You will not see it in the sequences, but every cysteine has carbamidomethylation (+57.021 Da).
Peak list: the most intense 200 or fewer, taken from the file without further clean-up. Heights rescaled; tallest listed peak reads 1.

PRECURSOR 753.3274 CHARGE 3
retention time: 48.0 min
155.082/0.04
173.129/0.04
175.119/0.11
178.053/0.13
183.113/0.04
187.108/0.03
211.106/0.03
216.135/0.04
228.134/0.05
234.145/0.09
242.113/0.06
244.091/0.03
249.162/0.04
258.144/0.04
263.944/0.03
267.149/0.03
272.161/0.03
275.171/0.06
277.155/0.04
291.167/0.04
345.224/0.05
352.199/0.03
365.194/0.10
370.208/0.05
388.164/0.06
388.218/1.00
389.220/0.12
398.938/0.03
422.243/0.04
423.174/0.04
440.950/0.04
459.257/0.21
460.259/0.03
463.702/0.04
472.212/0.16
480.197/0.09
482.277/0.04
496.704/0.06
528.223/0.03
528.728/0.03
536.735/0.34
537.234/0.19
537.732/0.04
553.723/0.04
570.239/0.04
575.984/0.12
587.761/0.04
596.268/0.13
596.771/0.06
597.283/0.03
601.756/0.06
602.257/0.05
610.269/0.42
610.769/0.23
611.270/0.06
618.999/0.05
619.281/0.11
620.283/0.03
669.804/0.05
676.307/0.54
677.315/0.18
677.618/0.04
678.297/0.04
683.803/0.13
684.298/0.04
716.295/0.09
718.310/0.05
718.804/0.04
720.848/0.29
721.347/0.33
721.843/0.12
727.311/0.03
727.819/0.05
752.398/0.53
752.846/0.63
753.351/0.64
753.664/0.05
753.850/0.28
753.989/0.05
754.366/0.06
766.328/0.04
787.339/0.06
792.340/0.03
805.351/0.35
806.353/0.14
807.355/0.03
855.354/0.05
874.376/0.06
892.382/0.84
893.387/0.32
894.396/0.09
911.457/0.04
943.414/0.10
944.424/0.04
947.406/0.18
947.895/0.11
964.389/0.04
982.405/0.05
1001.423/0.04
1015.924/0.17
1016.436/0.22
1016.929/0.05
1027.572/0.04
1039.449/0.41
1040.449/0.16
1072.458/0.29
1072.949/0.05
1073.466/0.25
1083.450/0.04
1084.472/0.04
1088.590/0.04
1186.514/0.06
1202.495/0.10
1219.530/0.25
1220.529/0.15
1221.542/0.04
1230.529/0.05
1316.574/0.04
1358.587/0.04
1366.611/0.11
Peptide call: INHCRFDEFFSEGCAPGSK
Confidence: confident, 99%
Other contenders: n/a
Formula: C97H140N28O31S2 | Theoretical neutral mass: 2256.9681 Da | Backbone bonds with an ion: 13 of 18 | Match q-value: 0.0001 | Protein: Serotransferrin (TF, P02787) | Residues: 490-508 | Precursor neutral mass: 2256.960 Da | Stretches of unproven order: I1-N2, C4-D7, S18-K19
Identified fragments:
388.218 y4
892.382 y9
676.307 y7
610.269 b9++
1039.449 y10
805.351 y8
536.735 b8++
893.387 y9 isotope
1072.458 b8
1073.466 b8 isotope
1219.530 b9
610.769 b9++ isotope
459.257 y5
537.234 b8++ isotope
677.315 y7 isotope
947.406 y16++
1015.924 y17++
1040.449 y10 isotope
472.212 b7++
1220.529 b9 isotope
806.353 y8 isotope
683.803 b10++
389.220 y4 isotope
619.281 y6
1366.611 b10
365.194 b3
943.414 b7
1202.495 b9-NH3
234.145 y2
894.396 y9 2nd isotope
874.376 y9-H2O
611.270 b9++ 2nd isotope
242.113 internal PGS
1186.514 y11
787.339 y8-H2O
601.756 b9-NH3++
727.819 b11++ isotope
370.208 y4-H2O
602.257 b9-NH3++ isotope
718.310 b11-H2O++
228.134 b2
291.167 y3
463.702 b7-NH3++
537.732 b8++ 2nd isotope
216.135 y2-H2O
944.424 b7 isotope
1221.542 b9 2nd isotope
677.618 y17+++
155.082 internal PG
807.355 y8 2nd isotope
727.311 b11++
528.223 b8-NH3++
211.106 b2-NH3
620.283 y6 isotope
528.728 b8-NH3++ isotope
460.259 y5 isotope
Probable co-eluting peptide: M[Oxidation]REWFSETFQK (2+, m/z 752.85): y2 275.171, y3 422.243, b5 766.328, b7 982.405, b8 1083.450, b9 1230.529, b10 1358.587

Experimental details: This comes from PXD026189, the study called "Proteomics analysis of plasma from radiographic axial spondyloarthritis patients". Species: Homo sapiens. Conditions of this sample: material: depleted plasma; treatment: adalimumab; clinical group: axial spondyloarthritis, non-responder. The protease used was trypsin. Mass spectrometer used: Q Exactive HF.